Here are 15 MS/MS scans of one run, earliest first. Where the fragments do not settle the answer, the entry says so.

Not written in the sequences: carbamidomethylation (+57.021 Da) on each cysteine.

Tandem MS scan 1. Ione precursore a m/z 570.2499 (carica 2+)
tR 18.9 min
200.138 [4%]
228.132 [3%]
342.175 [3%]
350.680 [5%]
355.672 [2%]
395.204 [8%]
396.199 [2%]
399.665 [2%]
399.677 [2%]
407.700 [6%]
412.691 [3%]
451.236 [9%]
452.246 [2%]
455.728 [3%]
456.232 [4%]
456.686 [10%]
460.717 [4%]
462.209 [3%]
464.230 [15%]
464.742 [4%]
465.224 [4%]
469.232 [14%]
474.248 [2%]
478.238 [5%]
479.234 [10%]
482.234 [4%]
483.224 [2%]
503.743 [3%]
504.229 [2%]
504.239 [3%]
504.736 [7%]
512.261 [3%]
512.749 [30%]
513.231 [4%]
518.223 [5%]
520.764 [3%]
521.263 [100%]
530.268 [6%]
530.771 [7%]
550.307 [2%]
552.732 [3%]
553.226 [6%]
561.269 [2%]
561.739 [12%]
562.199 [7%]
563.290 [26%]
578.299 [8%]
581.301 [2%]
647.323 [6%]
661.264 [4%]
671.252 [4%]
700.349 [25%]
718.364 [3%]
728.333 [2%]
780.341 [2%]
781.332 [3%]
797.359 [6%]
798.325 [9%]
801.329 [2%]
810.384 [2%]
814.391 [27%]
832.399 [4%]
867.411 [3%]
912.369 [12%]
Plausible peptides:
  NLNHVS[Phospho]YGR: 99%
Intensity explained: 68% | Cleavages seen: 6 of 8
Identified fragments: 200.14 a2, 228.13 b2, 342.18 b3, 350.68 y6-H3PO4 2+, 395.20 y3, 399.67 y6 2+, 407.70 y7-H3PO4 2+, 451.24 a4, 456.69 y7 2+, 462.21 b4-NH3, 464.23 y4-H3PO4, 479.23 b4, 504.23 y8-H2O 2+, 513.23 y8 2+, 521.26 precursor-H3PO4 2+, 550.31 a5, 561.27 b5-NH3, 561.74 precursor-NH3 2+, 562.20 y4, 563.29 y5-H3PO4, 578.30 b5, 647.32 b6-H3PO4, 661.26 y5, 700.35 y6-H3PO4, 798.33 y6, 810.38 b7-H3PO4, 814.39 y7-H3PO4, 867.41 b8-H3PO4, 912.37 y7

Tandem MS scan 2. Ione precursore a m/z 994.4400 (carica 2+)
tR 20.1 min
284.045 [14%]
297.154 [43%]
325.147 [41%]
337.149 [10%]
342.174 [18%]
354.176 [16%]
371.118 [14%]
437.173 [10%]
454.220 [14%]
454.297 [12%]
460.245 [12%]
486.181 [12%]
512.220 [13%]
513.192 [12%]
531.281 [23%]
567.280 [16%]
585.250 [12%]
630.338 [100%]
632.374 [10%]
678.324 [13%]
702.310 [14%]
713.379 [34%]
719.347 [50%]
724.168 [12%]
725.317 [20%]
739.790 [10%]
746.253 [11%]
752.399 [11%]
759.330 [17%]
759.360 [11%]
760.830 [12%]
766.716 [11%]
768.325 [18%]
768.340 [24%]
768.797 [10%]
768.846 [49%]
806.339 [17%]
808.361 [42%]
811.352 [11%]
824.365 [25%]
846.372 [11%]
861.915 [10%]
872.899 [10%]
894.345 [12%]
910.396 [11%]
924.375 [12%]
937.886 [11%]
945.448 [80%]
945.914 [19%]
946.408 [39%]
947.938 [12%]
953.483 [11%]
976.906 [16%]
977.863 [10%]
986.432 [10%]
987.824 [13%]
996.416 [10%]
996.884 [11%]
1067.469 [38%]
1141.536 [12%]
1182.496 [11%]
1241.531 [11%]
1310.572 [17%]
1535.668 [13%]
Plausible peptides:
  [Gln->pyro-Glu]-QGGVQPQAGDGAQT[Phospho]PKEEK: 90%
Intensity explained: 45% | Cleavages seen: 8 of 18
Identified fragments: 297.15 a4, 325.15 b4, 342.17 int. GGVQ, 354.18 int. QPQ, 630.34 y5, 678.32 b7, 713.38 y6-H3PO4, 719.35 y14-H3PO4 2+, 759.33 y14-H2O 2+, 768.34 y14 2+, 811.35 y6, 872.90 y16-H2O 2+, 910.40 y17 2+, 945.45 precursor-H3PO4 2+, 1067.47 y9, 1141.54 y11-H3PO4, 1182.50 y10, 1310.57 y12, 1535.67 y14

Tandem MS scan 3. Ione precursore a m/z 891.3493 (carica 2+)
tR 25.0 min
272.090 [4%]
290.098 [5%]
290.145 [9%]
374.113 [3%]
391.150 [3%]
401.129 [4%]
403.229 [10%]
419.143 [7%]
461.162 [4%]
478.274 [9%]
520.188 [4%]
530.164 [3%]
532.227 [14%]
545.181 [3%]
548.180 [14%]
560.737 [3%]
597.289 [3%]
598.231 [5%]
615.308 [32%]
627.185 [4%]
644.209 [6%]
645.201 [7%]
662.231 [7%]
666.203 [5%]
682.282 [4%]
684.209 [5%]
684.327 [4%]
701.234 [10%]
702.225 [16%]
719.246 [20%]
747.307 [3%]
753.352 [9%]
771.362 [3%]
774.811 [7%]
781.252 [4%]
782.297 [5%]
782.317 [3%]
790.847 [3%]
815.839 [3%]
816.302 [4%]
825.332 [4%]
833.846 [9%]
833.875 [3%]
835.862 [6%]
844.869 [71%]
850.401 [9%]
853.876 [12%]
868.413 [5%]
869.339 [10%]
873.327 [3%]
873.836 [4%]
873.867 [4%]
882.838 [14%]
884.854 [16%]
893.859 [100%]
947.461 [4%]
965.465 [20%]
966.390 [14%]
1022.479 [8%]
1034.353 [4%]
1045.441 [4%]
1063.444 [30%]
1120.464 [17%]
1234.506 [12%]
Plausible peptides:
  SSDEENGPPSS[Phospho]PDLDR: 95%
Intensity explained: 50% | Cleavages seen: 11 of 15
Identified fragments: 272.09 b3-H2O, 290.10 b3, 290.15 y2, 401.13 b4-H2O, 403.23 y3, 419.14 b4, 520.19 a5, 532.23 y9 2+, 548.18 b5, 560.74 y10 2+, 615.31 y5, 644.21 b6-H2O, 645.20 b6-NH3, 662.23 b6, 682.28 y12 2+, 684.33 y6-H3PO4, 701.23 b7-H2O, 702.23 b7-NH3, 719.25 b7, 771.36 y7-H3PO4, 782.32 y6, 816.30 b8, 868.41 y8-H3PO4, 869.34 y7, 882.84 precursor-NH3 2+, 965.47 y9-H3PO4, 966.39 y8, 1022.48 y10-H3PO4, 1045.44 y9-H2O, 1063.44 y9, 1120.46 y10, 1234.51 y11

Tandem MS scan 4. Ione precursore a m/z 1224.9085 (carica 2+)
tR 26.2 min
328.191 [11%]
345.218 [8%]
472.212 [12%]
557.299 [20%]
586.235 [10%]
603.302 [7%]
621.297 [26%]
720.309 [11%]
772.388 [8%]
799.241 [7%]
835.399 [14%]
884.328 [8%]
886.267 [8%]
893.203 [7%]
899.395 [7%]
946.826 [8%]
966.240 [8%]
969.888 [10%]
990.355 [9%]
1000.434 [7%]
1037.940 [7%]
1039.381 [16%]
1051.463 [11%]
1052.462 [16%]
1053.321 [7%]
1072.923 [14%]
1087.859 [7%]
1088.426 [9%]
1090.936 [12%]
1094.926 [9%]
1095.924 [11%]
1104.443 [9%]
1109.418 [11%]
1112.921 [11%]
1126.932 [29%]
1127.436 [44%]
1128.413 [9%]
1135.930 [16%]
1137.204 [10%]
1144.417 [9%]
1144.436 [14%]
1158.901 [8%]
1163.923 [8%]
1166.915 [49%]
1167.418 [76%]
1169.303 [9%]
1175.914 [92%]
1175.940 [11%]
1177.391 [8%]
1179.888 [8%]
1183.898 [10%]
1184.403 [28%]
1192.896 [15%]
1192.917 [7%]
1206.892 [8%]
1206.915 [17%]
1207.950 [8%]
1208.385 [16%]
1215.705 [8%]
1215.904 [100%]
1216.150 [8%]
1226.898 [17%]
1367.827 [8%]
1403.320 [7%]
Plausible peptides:
  EEGRCS[Phospho]SS[Phospho]DDDTDVDM[Oxidation]EGLR: 35%
  EEGRCS[Phospho]S[Phospho]SDDDTDVDM[Oxidation]EGLR: 20%
  EEGRCSS[Phospho]S[Phospho]DDDTDVDM[Oxidation]EGLR: 15%
  EEGRCS[Phospho]SSDDDT[Phospho]DVDM[Oxidation]EGLR: 10%
Localization is not certain.
Identified fragments under the best match: 328.19 y3-NH3, 345.22 y3, 472.21 b4, 557.30 y5-CH4SO, 621.30 y5, 799.24 b6, 835.40 y7, 886.27 b7, 1051.46 y9, 1175.91 precursor-H3PO4 2+, 1192.90 precursor-CH4SO 2+, 1215.90 precursor-H2O 2+

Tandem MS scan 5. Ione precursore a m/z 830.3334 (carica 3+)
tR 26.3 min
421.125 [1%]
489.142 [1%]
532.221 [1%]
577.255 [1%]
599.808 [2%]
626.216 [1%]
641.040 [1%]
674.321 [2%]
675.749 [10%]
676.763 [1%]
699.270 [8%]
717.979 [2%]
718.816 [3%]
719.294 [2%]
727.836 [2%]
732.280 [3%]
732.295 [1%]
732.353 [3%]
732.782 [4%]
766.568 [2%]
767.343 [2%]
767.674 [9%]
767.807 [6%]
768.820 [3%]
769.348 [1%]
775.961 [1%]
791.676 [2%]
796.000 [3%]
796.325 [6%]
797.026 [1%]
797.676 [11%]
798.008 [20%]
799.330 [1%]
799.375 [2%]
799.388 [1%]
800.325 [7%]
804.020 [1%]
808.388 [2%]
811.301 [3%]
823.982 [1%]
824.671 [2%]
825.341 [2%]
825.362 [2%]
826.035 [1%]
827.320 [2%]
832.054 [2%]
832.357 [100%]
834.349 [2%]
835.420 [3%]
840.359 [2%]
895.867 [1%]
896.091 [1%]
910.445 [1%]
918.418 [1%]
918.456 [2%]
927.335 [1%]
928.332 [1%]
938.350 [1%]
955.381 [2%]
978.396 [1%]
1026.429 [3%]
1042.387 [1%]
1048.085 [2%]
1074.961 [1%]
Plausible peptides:
  [Gln->pyro-Glu]-QESCS[Phospho]PHHPQVLAQQGSGSS[Phospho]PK: 50%
  [Gln->pyro-Glu]-QESCS[Phospho]PHHPQVLAQQGSGS[Phospho]SPK: 15%
  [Gln->pyro-Glu]-QES[Phospho]CSPHHPQVLAQQGSGSS[Phospho]PK: 10%
  [Gln->pyro-Glu]-QESCS[Phospho]PHHPQVLAQQGS[Phospho]GSSPK: 10%
Localization is not certain.
Identified fragments under the best match: 626.22 b10 2+, 675.75 b11 2+, 699.27 y7, 718.82 b13-H3PO4 2+, 732.30 b12 2+, 732.35 y14 2+, 767.81 b13 2+, 797.68 precursor-H3PO4 3+, 798.01 precursor-H3PO4 3+ iso1, 824.67 precursor-NH3 3+, 827.32 y8, 895.87 b15 2+, 928.33 b8-H3PO4, 938.35 y9-NH3, 955.38 y9, 1026.43 y10

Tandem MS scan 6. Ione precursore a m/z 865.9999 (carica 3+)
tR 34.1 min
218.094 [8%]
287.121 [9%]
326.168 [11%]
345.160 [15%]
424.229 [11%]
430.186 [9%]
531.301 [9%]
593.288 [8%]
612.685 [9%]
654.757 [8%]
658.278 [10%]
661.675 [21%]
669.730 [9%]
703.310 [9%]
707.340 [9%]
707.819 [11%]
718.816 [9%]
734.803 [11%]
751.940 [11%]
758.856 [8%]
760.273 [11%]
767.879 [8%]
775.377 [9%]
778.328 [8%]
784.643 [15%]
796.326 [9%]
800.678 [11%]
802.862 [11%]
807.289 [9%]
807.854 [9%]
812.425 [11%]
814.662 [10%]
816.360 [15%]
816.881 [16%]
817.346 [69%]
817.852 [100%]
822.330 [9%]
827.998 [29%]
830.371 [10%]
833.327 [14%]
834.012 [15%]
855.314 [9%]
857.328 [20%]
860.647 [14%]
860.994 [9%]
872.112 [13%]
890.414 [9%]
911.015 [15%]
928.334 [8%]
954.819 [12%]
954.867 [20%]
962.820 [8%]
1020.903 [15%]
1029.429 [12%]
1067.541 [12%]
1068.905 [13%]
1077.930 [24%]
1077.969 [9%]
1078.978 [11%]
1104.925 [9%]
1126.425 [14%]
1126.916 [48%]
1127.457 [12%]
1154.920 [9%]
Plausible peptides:
  NMVDLVNTHHLHS[Phospho]S[Phospho]SDDEDDR: 35%
  NMVDLVNTHHLHS[Phospho]SS[Phospho]DDEDDR: 25%
  NMVDLVNTHHLHSS[Phospho]S[Phospho]DDEDDR: 25%
Localization is not certain.
Identified fragments under the best match: 218.09 a2, 345.16 b3, 612.69 y10-H3PO4 2+, 661.68 y10 2+, 833.33 precursor-H3PO4 3+, 962.82 y15 2+, 1068.91 y17 2+, 1104.93 b19-H3PO4 2+, 1126.43 y18 2+

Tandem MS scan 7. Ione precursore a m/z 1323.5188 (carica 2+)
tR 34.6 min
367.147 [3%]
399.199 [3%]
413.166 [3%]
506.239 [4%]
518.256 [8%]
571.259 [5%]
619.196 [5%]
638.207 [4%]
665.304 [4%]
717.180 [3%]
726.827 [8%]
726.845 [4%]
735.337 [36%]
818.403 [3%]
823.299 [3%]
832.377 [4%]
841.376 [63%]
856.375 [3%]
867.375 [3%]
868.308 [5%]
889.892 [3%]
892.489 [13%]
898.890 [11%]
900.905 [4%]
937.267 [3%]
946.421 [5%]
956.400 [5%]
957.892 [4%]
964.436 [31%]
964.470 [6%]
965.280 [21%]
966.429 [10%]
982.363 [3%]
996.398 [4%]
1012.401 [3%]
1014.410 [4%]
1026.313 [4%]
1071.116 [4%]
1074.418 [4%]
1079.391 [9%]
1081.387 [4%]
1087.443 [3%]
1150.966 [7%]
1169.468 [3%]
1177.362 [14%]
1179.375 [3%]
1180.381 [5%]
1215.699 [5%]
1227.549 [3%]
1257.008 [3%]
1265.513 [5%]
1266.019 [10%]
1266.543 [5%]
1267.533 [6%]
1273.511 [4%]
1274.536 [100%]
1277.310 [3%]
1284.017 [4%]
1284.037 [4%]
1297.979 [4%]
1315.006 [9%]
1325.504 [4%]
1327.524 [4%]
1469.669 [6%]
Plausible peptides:
  FTGS[Phospho]FDDDPDPHRDPYGEEVDR: 65%
  FT[Phospho]GSFDDDPDPHRDPYGEEVDR: 20%
Localization is not certain.
Identified fragments under the best match: 518.26 y4, 726.83 y12-NH3 2+, 735.34 y12 2+, 832.38 y14-H2O 2+, 841.38 y14 2+, 867.38 y7, 889.89 y15-H2O 2+, 898.89 y15 2+, 946.42 y8-H2O, 956.40 y16 2+, 964.44 y8, 965.28 b8, 1079.39 b10-H3PO4, 1087.44 y18 2+, 1177.36 b10, 1274.54 precursor-H3PO4 2+, 1315.01 precursor-NH3 2+, 1469.67 y12

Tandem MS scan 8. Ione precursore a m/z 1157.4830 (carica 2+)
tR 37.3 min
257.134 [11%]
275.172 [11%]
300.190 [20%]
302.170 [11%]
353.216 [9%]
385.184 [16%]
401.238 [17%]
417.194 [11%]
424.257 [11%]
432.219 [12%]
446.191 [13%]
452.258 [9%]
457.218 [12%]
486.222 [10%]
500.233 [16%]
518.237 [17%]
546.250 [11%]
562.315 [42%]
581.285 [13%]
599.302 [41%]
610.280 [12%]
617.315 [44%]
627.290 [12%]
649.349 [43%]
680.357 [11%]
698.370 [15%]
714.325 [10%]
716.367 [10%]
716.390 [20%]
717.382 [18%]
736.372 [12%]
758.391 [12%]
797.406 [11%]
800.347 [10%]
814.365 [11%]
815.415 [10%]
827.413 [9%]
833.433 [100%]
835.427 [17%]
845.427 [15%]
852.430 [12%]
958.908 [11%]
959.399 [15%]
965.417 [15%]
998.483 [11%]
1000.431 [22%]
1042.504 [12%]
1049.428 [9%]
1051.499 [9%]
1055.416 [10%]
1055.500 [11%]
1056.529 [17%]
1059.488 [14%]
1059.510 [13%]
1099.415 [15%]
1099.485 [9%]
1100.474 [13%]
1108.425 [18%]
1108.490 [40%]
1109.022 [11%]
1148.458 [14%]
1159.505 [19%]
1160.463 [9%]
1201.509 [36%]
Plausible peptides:
  VSITSEVES[Phospho]TSNS[Phospho]PSSSSLQK: 65%
  VSITSEVEST[Phospho]SNS[Phospho]PSSSSLQK: 15%
  VSITSEVESTS[Phospho]NS[Phospho]PSSSSLQK: 15%
Localization is not certain.
Identified fragments under the best match: 275.17 y2, 300.19 b3, 302.17 int. SIT, 401.24 b4, 417.19 int. TSEV, 562.32 y5, 599.30 b6-H2O, 617.32 b6, 649.35 y6, 698.37 b7-H2O, 716.39 b7, 736.37 y7, 800.35 y15-H3PO4 2+, 815.42 y8-H2O, 827.41 b8-H2O, 833.43 y8, 845.43 b8, 958.91 y18-H3PO4 2+, 1000.43 y9, 1055.42 y19-H2O 2+, 1108.49 precursor-H3PO4 2+, 1201.51 y11

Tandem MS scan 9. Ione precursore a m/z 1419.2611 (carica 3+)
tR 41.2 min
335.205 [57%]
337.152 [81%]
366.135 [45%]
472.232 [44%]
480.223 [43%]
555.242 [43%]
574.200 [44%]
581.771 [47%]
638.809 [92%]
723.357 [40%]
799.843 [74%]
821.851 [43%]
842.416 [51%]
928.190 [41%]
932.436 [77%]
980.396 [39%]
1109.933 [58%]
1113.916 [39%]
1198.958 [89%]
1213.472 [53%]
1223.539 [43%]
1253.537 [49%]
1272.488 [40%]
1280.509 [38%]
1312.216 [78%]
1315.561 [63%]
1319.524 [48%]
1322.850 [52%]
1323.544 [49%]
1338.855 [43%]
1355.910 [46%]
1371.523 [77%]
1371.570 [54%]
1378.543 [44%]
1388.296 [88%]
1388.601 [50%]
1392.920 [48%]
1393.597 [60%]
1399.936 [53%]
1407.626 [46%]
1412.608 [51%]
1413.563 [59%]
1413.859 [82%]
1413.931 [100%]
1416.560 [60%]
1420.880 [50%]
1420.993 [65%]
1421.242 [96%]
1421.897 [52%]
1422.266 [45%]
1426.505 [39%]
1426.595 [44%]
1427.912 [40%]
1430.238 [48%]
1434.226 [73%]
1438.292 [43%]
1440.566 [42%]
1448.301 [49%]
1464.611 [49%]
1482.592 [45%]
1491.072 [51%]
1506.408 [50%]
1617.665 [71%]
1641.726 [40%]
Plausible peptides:
  YGTELNQGDM[Oxidation]KPPSYDSDEGNETEVQPQQNS[Phospho]QLM[Oxidation]WK: 45%
  FAPFFCANVTCLQY[Phospho]YCEYCWASIHSRAGREFHK: 10%
  YGTELNQGDM[Oxidation]KPPSY[Phospho]DSDEGNETEVQPQQNSQLM[Oxidation]WK: 5%
Identified fragments under the best match: 480.22 y3, 1213.47 b22-H2O 2+, 1253.54 b11, 1312.22 y33 3+, 1378.54 b25-NH3 2+, 1413.56 precursor-NH3 3+

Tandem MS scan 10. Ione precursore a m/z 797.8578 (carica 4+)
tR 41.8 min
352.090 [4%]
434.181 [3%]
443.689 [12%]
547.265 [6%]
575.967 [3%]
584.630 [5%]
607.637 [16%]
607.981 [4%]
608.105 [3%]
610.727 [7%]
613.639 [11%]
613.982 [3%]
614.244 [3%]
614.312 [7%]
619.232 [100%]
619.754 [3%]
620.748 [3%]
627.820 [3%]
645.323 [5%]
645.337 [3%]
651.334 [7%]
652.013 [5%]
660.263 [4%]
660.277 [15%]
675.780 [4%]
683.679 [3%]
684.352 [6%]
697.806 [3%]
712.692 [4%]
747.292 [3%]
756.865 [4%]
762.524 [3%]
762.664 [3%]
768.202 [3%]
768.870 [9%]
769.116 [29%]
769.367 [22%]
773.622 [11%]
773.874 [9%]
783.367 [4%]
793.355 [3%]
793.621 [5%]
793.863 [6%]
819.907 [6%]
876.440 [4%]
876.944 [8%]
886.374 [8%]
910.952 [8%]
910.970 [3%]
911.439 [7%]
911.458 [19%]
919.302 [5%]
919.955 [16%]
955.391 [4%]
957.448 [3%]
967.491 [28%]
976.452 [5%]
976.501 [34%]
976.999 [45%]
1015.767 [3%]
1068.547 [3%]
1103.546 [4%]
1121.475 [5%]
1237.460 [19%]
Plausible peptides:
  LLHQHDGSGSLHDIQLSLPSS[Phospho]PEPEDGDK: 85%
Intensity explained: 62% | Cleavages seen: 11 of 28
Identified fragments: 352.09 int. PSS[Phospho], 434.18 y4, 443.69 y8 2+, 584.63 b16 3+, 610.73 y11-NH3 2+, 613.64 b17 3+, 619.23 y11 2+, 651.33 b18 3+, 660.28 y6, 675.78 y12 2+, 683.68 b19 3+, 712.69 b20 3+, 793.36 precursor-H2O 4+, 793.62 precursor-NH3 4+, 819.91 b15 2+, 876.44 b16 2+, 886.37 y8, 910.95 b17-H2O 2+, 911.44 b17-NH3 2+, 919.96 b17 2+, 955.39 y9-H3PO4, 957.45 b26 3+, 967.49 b18-H2O 2+, 976.45 b27 3+, 976.50 b18 2+, 977.00 b18 2+ iso1, 1068.55 b20 2+, 1237.46 y11

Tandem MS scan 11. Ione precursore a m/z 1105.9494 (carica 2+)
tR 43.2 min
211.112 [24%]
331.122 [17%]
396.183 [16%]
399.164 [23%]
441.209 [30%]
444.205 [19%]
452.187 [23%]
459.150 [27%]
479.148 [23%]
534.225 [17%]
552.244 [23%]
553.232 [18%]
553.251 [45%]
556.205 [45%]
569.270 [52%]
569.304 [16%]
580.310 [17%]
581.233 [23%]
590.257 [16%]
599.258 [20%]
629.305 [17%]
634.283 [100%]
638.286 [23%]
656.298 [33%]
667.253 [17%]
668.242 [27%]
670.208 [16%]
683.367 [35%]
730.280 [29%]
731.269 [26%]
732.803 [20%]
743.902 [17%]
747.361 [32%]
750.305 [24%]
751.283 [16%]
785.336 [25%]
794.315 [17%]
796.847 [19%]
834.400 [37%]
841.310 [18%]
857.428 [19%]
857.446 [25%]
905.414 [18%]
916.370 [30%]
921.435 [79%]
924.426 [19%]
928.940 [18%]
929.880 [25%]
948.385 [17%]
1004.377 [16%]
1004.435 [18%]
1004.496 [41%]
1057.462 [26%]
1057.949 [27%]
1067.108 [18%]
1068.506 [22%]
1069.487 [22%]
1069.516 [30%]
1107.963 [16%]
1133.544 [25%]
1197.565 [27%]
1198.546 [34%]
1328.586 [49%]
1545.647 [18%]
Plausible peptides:
  S[Phospho]VASNQSEMEFSSLQDM[Oxidation]PK: 75%
  SVAS[Phospho]NQSEMEFSSLQDM[Oxidation]PK: 20%
Localization is not certain.
Identified fragments under the best match: 441.21 b5-H3PO4, 444.21 int. SLQD, 569.27 b6-H3PO4, 634.28 y5, 656.30 b7-H3PO4, 667.25 b6, 747.36 y6, 785.34 b8-H3PO4, 834.40 y7, 916.37 b9-H3PO4, 921.44 y8, 1068.51 y9, 1133.54 y10-CH4SO, 1197.57 y10, 1328.59 y11

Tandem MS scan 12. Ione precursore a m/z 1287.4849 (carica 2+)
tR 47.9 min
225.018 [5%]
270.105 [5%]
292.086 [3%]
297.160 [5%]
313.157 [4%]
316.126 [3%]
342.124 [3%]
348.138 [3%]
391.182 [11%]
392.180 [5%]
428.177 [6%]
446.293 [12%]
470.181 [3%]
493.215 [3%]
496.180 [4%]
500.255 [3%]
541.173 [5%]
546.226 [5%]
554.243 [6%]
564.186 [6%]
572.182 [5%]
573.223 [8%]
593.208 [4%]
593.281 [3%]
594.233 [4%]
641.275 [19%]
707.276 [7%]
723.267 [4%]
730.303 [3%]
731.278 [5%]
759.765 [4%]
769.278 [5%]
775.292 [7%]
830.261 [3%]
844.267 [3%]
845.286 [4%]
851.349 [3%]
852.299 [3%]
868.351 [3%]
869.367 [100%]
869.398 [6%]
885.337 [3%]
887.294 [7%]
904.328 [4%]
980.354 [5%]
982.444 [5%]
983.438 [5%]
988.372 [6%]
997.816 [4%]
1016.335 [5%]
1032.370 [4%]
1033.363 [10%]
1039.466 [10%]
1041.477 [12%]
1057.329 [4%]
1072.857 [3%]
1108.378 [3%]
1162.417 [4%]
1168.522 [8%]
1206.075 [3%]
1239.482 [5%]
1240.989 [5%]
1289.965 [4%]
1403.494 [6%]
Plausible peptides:
  QASASYDS[Phospho]EEEEEGLPMSYDEK: 50%
  QASASY[Phospho]DSEEEEEGLPMSYDEK: 35%
Localization is not certain.
Identified fragments under the best match: 270.11 b3-NH3, 391.18 y3, 428.18 b5-NH3, 554.24 y4, 641.28 y5, 723.27 int. PMSYDE, 851.35 y7-H2O, 869.37 y7, 982.44 y8, 1039.47 y9, 1168.52 y10

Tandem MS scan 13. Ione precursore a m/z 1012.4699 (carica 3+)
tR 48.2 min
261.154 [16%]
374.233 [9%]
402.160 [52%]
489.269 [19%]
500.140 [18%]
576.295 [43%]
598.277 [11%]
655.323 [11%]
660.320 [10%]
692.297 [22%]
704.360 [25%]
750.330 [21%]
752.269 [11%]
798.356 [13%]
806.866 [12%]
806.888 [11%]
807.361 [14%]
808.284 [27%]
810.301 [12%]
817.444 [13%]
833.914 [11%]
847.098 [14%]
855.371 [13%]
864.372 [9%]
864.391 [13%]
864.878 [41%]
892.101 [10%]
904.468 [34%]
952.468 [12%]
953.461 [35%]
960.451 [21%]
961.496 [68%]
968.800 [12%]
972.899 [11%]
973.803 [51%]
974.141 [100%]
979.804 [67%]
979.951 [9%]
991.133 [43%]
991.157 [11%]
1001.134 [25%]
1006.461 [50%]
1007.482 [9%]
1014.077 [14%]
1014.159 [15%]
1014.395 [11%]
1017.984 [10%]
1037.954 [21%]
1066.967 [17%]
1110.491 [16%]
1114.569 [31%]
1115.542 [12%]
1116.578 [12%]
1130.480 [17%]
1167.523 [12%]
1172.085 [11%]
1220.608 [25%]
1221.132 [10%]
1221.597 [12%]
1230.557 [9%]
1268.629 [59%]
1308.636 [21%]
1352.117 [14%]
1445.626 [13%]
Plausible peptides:
  TGSSS[Phospho]PPGGPPKPGSQLDSM[Oxidation]LGSLQSDLNK: 50%
  T[Phospho]GSSSPPGGPPKPGSQLDSM[Oxidation]LGSLQSDLNK: 25%
  TGS[Phospho]SSPPGGPPKPGSQLDSM[Oxidation]LGSLQSDLNK: 15%
  TGSS[Phospho]SPPGGPPKPGSQLDSM[Oxidation]LGSLQSDLNK: 10%
Localization is not certain.
Identified fragments under the best match: 261.15 y2, 374.23 y3, 402.16 b5-H3PO4, 489.27 y4, 500.14 b5, 576.30 y5, 598.28 int. PGSQLD, 704.36 y6, 750.33 b16 2+, 798.36 b17-NH3 2+, 806.87 b17 2+, 807.36 b10-H3PO4, 808.28 b9, 817.44 y7, 855.37 b18-H2O 2+, 864.39 b18 2+, 904.47 y8, 953.46 y18 2+, 961.50 y9, 972.90 b20-NH3 2+, 979.80 precursor-H3PO4 3+, 991.13 precursor-CH4SO 3+, 1006.46 precursor-H2O 3+, 1037.95 b21 2+, 1114.57 y21 2+, 1130.48 b12, 1221.60 y11, 1230.56 b25 2+, 1268.63 y25 2+, 1308.64 y12, 1352.12 y26 2+

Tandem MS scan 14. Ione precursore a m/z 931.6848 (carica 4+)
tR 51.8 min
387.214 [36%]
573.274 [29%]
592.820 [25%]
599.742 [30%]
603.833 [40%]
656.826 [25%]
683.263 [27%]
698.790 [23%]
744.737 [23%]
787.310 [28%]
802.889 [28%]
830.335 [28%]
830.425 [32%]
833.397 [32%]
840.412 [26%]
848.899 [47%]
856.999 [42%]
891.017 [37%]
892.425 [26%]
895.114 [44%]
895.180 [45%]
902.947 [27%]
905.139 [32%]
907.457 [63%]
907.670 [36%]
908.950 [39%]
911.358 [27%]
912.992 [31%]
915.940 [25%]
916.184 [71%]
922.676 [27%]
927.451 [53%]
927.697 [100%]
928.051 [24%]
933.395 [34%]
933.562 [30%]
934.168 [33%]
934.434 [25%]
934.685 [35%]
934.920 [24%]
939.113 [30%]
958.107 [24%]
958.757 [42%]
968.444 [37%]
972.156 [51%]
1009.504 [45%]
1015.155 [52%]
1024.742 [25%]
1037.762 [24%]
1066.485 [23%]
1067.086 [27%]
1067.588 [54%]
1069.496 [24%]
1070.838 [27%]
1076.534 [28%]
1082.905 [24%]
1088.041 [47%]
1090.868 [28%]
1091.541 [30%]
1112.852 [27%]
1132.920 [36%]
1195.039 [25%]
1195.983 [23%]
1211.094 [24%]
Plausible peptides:
  GSY[Phospho]M[Oxidation]EVEDNRSQVETDDLILKPGVVHVIDVDR: 25%
  GSYM[Oxidation]EVEDNRS[Phospho]QVETDDLILKPGVVHVIDVDR: 15%
Localization is not certain.
Identified fragments under the best match: 744.74 y20 3+, 787.31 b13-H2O 2+, 911.36 b15 2+, 927.45 precursor-NH3 4+, 927.70 precursor-NH3 4+ iso1, 1067.09 y19 2+, 1067.59 y19 2+ iso1, 1082.91 b18 2+, 1195.98 b20 2+

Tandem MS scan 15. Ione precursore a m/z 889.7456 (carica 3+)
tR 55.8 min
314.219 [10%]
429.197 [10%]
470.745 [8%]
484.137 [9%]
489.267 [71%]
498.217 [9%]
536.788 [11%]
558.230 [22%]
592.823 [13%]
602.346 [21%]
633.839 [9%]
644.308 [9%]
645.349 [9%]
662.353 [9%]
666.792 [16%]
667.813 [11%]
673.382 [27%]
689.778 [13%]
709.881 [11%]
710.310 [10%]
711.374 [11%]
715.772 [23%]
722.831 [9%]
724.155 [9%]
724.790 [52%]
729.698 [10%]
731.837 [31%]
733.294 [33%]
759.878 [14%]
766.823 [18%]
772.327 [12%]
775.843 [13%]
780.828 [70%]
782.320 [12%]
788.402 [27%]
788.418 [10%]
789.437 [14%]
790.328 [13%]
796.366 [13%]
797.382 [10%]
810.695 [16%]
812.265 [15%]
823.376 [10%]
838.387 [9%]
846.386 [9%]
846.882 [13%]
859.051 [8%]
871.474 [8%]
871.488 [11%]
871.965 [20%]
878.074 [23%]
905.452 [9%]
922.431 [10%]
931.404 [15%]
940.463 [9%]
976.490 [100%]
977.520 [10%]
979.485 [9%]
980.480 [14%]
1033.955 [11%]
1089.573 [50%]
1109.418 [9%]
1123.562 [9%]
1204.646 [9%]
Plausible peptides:
  LEDAESS[Phospho]NPNLQSLLSTDALPSASK: 50%
  LEDAES[Phospho]SNPNLQSLLSTDALPSASK: 35%
Localization is not certain.
Identified fragments under the best match: 429.20 b4, 489.27 y5, 536.79 y11-NH3 2+, 558.23 b5, 592.82 y12-H2O 2+, 602.35 y6, 645.35 y13 2+, 673.38 y7, 788.42 y8, 812.27 b7, 871.47 y17 2+, 976.49 y10, 1089.57 y11

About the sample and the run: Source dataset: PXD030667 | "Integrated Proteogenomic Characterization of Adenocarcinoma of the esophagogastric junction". Source species: Homo sapiens. Tissue ground in liquid nitrogen, Triton X-100 lysis, TCA precipitation, trypsin digestion; IMAC phosphopeptide enrichment for phosphoproteome; nanoElute nanoLC on 25 cm C18 column, timsTOF Pro in PASEF mode. Protein digestion was performed with trypsin.